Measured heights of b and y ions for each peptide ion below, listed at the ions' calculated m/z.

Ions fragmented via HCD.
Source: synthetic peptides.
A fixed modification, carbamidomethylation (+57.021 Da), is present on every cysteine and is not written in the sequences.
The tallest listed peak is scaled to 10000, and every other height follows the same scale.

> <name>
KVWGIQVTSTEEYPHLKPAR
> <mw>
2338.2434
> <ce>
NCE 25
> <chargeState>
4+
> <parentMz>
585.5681
Mass;relative abundance;label
175.119;118;y(1)
228.171;211;b(2)
292.681;199;b(5)++
343.209;557;y(3)
356.711;2214;b(6)++
361.227;174;y(6)++
406.245;1088;b(7)++
409.753;851;y(7)++
413.888;116;y(10)+++
414.250;424;b(3)
447.570;729;y(11)+++
456.769;2756;b(8)++
471.271;349;b(4)
476.581;744;y(12)+++
491.285;1844;y(8)++
500.285;228;b(9)++
510.263;1249;y(13)+++
543.286;296;y(14)+++
555.806;2666;y(9)++
584.355;2883;b(5)
585.962;1403;b(15)+++
620.328;3752;y(10)++
670.852;5684;y(11)++
712.414;4290;b(6)
714.367;10000;y(12)++
761.383;139;b(13)++
764.891;7622;y(13)++
811.482;2451;b(7)
814.426;2354;y(14)++
818.500;547;y(7)
878.439;270;b(15)++
878.455;270;y(15)++
912.530;570;b(8)
981.563;202;y(8)
999.562;194;b(9)
//

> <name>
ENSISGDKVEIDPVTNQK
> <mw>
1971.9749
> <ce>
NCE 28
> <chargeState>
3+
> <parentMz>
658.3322
Mass;relative abundance;label
147.113;370;y(1)
244.093;1426;b(2)
275.171;137;y(2)
331.125;1120;b(3)
343.695;4778;y(6)++
389.214;678;y(3)
401.209;1097;y(7)++
490.262;2349;y(4)
530.251;232;b(10)++
531.241;132;b(5)
589.330;975;y(5)
635.854;478;y(11)++
644.307;193;b(12)++
686.383;9697;y(6)
693.367;448;y(12)++
721.878;2042;y(13)++
765.394;10000;y(14)++
801.410;3403;y(7)
821.936;2130;y(15)++
865.452;3757;y(16)++
914.494;1560;y(8)
922.473;174;y(17)++
930.453;421;b(9)
1043.537;1693;y(9)
1059.495;978;b(10)
1142.605;750;y(10)
//

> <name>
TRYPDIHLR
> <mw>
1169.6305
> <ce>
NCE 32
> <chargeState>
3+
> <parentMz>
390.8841
Mass;relative abundance;label
175.119;3813;y(1)
211.113;125;b(3)++
213.135;8818;y(3)++
258.156;2532;b(2)
259.640;69;b(4)++
269.677;2096;y(4)++
288.203;6406;y(2)
317.153;220;b(5)++
375.716;430;y(6)++
421.219;2620;b(3)
425.262;7305;y(3)
442.225;54;b(7)++
457.248;117;y(7)++
518.272;97;b(4)
535.299;555;y(8)++
538.346;963;y(4)
633.299;10000;b(5)
653.373;726;y(5)
746.383;525;b(6)
750.426;179;y(6)
//

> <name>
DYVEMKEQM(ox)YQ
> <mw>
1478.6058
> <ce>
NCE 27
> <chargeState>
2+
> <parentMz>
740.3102
Mass;relative abundance;label
147.076;7300;y(1)
279.098;10000;b(2)
310.140;5127;y(2)
378.166;3599;b(3)
457.175;1139;y(3)
507.209;2437;b(4)
585.234;530;y(4)
585.744;1189;b(9)++
601.265;760;y(9)++
638.249;630;b(5)
842.371;2661;y(6)
895.387;720;b(7)
973.412;3987;y(7)
1023.445;1111;b(8)
1102.454;5063;y(8)
1170.481;2155;b(9)
1201.523;1759;y(9)
1333.544;894;b(10)
//

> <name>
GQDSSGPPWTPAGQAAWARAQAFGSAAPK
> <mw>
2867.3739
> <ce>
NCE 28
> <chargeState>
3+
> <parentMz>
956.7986
Mass;relative abundance;label
147.113;735;y(1)
186.087;1218;b(2)
244.166;5249;y(2)
301.114;1127;b(3)
315.203;1041;y(3)
386.240;345;y(4)
388.146;433;b(4)
475.178;243;b(5)
530.293;570;y(6)
532.200;442;b(6)
587.820;210;y(12)++
677.362;274;y(7)
680.860;306;y(13)++
716.378;414;y(14)++
748.399;427;y(8)
751.897;342;y(15)++
844.437;961;y(17)++
876.457;288;y(9)
879.955;415;y(18)++
912.385;363;b(9)
928.482;10000;y(19)++
947.495;303;y(10)
979.006;4580;y(20)++
1013.432;610;b(10)
1072.045;1155;y(21)++
1096.517;288;b(22)++
1103.596;197;y(11)
1120.572;3633;y(22)++
1169.098;4629;y(23)++
1197.609;2365;y(24)++
1241.125;729;y(25)++
1284.641;401;y(26)++
1342.154;267;y(27)++
1360.712;319;y(13)
1502.786;326;y(15)
1855.956;578;y(19)
//

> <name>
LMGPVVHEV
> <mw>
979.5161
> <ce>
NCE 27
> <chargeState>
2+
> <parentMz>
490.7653
Mass;relative abundance;label
118.086;2539;y(1)
245.132;1992;b(2)
302.153;622;b(3)
340.192;971;y(6)++
368.703;1283;y(7)++
384.188;1914;y(3)
483.256;699;y(4)
582.325;538;y(5)
679.377;1505;y(6)
736.399;10000;y(7)
//

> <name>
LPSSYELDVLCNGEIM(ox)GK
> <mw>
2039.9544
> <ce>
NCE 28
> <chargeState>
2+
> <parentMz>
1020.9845
Mass;relative abundance;label
147.113;474;y(1)
204.134;3723;y(2)
211.144;2086;b(2)
298.176;1935;b(3)
351.170;5928;y(3)
385.208;1691;b(4)
464.254;3191;y(4)
548.271;2242;b(5)
593.296;851;y(5)
650.318;2903;y(6)
677.314;6792;b(6)
764.361;3374;y(7)
790.398;3167;b(7)
905.425;5576;b(8)
915.916;192;y(16)++
924.391;8999;y(8)
964.442;7671;y(17)++
1004.494;5767;b(9)
1037.475;10000;y(9)
1117.578;2284;b(10)
1136.544;4749;y(10)
1251.571;6475;y(11)
1277.608;736;b(11)
1364.655;4280;y(12)
1391.651;386;b(12)
1493.697;2573;y(13)
1577.715;623;b(14)
1656.761;673;y(14)
1690.799;505;b(15)
1743.793;425;y(15)
1830.825;552;y(16)
//

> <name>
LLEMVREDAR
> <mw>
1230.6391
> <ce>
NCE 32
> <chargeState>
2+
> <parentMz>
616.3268
Mass;relative abundance;label
175.119;2001;y(1)
227.175;1671;b(2)
246.156;10000;y(2)
356.218;748;b(3)
361.183;717;y(3)
438.721;1783;y(7)++
490.226;394;y(4)
503.243;245;y(8)++
559.785;543;y(9)++
646.327;212;y(5)
742.428;308;b(6)
871.471;243;b(7)
986.498;7231;b(8)
1005.478;275;y(8)
1057.535;714;b(9)
//

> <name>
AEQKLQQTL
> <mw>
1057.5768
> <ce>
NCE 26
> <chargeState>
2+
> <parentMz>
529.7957
Mass;relative abundance;label
132.102;2947;y(1)
201.087;10000;b(2)
233.150;9170;y(2)
329.146;2454;b(3)
349.695;508;b(6)++
361.208;2354;y(3)
413.725;2786;b(7)++
429.756;1442;y(7)++
457.241;1152;b(4)
464.248;5547;b(8)++
489.267;1010;y(4)
494.277;608;y(8)++
570.325;2854;b(5)
602.351;744;y(5)
698.383;5864;b(6)
730.446;3535;y(6)
826.442;6714;b(7)
858.504;7539;y(7)
927.489;1677;b(8)
987.547;170;y(8)
//

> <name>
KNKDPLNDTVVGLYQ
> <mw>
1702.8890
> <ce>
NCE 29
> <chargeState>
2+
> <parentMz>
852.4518
Mass;relative abundance;label
147.076;5415;y(1)
243.145;307;b(2)
310.140;10000;y(2)
371.240;490;b(3)
423.224;344;y(3)
463.241;210;b(8)++
480.245;934;y(4)
486.267;1688;b(4)
513.764;438;b(9)++
563.299;1033;b(10)++
579.314;906;y(5)
583.320;276;b(5)
612.833;503;b(11)++
641.344;2273;b(12)++
678.382;224;y(6)
696.404;583;b(6)
697.886;2385;b(13)++
779.417;1594;b(14)++
779.430;1594;y(7)
788.404;146;y(14)++
810.447;485;b(7)
925.474;717;b(8)
1008.500;212;y(9)
1026.521;411;b(9)
1125.590;1489;b(10)
1218.636;320;y(11)
1224.658;1890;b(11)
1281.680;897;b(12)
1394.764;1808;b(13)
1557.827;249;b(14)
//